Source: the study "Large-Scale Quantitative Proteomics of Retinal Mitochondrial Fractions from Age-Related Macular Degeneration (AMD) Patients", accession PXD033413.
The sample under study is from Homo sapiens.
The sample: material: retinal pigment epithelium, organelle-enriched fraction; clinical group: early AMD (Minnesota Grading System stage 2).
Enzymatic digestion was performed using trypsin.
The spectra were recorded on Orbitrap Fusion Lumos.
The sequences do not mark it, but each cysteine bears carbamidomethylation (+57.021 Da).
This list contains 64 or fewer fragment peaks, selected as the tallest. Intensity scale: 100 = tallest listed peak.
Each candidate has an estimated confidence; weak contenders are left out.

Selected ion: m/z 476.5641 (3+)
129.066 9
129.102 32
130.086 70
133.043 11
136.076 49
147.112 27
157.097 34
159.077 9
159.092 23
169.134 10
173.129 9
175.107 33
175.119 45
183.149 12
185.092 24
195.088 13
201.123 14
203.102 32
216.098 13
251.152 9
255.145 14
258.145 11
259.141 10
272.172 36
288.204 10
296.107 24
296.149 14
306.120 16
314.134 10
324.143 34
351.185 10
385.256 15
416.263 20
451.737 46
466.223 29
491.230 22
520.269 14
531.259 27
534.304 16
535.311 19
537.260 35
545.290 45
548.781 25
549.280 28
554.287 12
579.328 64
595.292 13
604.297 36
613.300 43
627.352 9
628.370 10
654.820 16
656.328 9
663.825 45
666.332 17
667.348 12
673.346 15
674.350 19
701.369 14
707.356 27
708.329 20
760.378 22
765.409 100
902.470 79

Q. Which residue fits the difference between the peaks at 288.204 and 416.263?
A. Gap 128.059: glutamine (Q), residue mass 128.059.

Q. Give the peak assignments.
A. 175.119 = y1; 288.204 = y2; 416.263 = y3; 579.328 = y4; 765.409 = y5; 902.470 = y6; 451.737 = y6^2; 520.269 = y7^2; 548.781 = y8^2; 613.300 = y9^2; 663.825 = y10^2; 203.102 = b2; 604.297 = y9-H2O^2; 654.820 = y10-H2O^2; 185.092 = b2-H2O; 314.134 = b3-H2O; 175.107 = a2; 195.088 = GH internal; 136.076 = Y immonium; 159.092 = W immonium; 549.280 = y8^2 M+1

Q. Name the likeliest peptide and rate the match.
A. {"TTEGHHWYQLR": 0.99}

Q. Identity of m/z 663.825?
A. That's y10^2 at m/z 663.825, in other words the last 10 residues (TEGHHWYQLR), charge 2+.

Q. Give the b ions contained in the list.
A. b2.